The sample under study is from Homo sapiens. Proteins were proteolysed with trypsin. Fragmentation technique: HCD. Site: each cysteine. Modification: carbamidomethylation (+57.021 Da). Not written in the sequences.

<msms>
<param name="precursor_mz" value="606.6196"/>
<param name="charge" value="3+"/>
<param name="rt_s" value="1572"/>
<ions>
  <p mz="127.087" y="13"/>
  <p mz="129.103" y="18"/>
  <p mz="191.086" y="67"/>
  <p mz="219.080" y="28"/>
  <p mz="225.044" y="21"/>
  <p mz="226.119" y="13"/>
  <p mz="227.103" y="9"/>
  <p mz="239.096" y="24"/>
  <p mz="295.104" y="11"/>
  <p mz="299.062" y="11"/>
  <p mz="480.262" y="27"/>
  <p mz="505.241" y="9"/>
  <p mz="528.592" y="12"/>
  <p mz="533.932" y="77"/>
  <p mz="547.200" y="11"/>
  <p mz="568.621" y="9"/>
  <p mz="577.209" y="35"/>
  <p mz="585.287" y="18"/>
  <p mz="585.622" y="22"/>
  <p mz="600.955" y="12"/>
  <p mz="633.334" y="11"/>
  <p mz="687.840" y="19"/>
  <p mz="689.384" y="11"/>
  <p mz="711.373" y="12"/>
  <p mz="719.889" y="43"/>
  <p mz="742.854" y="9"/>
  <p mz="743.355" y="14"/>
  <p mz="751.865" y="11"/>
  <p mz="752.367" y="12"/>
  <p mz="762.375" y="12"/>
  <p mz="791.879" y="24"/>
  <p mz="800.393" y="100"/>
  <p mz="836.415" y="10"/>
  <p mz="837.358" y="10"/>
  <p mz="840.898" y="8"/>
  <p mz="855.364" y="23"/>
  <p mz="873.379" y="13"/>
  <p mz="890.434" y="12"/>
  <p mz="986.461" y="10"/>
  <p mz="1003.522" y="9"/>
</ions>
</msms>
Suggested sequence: M[+15.9949]APQENQLQEKENSR
How sure: very strong, 99%
Close rivals: none
Mods: oxidation on M1 | Formula: C72H120N24O29S | Theoretical neutral mass: 1816.8374 Da | Matched intensity: 58% | Backbone bonds with an ion: 8 of 14 | Protein match: DNA repair protein XRCC4 (XRCC4, Q13426) | Protein's organism: Homo sapiens | Stretches of unproven order: M1-A2, E5-Q7, E12-R15
Peaks accounted for: 800.393 = y13++; 533.932 = y13+++; 191.086 = a2; 219.080 = b2; 791.879 = y13-NH3++; 585.622 = precursor-CH4SO+++ iso1; 687.840 = y11++; 585.287 = precursor-CH4SO+++; 743.355 = y12-NH3++; 226.119 = internal PQ; 890.434 = y7; 762.375 = y6; 600.955 = precursor-NH3+++; 752.367 = y12++ iso1; 633.334 = y5; 751.865 = y12++; 742.854 = y12-H2O++; 505.241 = y4; 1003.522 = y8